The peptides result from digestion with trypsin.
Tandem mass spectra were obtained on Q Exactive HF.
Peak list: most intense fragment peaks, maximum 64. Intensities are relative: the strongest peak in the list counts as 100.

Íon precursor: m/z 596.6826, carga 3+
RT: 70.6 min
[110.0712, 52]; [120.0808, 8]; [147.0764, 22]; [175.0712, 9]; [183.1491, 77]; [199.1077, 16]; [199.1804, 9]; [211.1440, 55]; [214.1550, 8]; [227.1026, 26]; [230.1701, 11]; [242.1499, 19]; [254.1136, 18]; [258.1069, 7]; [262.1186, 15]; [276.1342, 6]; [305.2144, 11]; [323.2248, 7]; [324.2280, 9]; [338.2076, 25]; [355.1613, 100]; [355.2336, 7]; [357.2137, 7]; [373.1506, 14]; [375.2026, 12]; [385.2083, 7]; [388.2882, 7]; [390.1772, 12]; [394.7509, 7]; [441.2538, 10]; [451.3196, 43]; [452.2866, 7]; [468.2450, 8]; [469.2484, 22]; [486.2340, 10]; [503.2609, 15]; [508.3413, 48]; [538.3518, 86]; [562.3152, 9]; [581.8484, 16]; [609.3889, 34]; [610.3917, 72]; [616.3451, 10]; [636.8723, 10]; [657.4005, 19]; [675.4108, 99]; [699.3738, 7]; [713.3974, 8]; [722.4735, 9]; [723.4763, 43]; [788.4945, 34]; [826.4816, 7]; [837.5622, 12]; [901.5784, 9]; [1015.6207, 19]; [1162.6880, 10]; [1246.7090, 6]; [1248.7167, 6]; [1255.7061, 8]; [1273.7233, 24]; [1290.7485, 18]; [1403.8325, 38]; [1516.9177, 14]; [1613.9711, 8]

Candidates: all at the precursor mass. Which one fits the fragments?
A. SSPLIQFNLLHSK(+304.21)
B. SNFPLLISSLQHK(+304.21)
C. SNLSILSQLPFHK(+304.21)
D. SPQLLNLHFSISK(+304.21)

The answer is A.

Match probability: 99%
What each peak is: 451.3196 y1 | 538.3518 y2 | 675.4108 y3 | 338.2076 y3++ | 788.4945 y4 | 394.7509 y4++ | 901.5784 y5 | 1015.6207 y6 | 1162.6880 y7 | 581.8484 y7++ | 1290.7485 y8 | 1403.8325 y9 | 1516.9177 y10 | 1613.9711 y11 | 175.0712 b2 | 385.2083 b4 | 657.4005 y3-H2O | 1273.7233 y8-NH3 | 636.8723 y8-H2O++ | 254.1136 b3-H2O | 147.0764 a2 | 357.2137 a4 | 183.1491 int(PL-CO) | 211.1440 int(PL) | 214.1550 int(IQ-CO) | 242.1499 int(IQ) | 262.1186 int(FN) | 276.1342 int(QF) | 324.2280 int(PLI) | 355.2336 int(LIQ) | 375.2026 int(FNL) | 390.1772 int(QFN) | 452.2866 int(PLIQ) | 503.2609 int(IQFN) | 713.3974 int(PLIQFN) | 110.0712 H immonium | 120.0808 F immonium | 305.2144 whole tag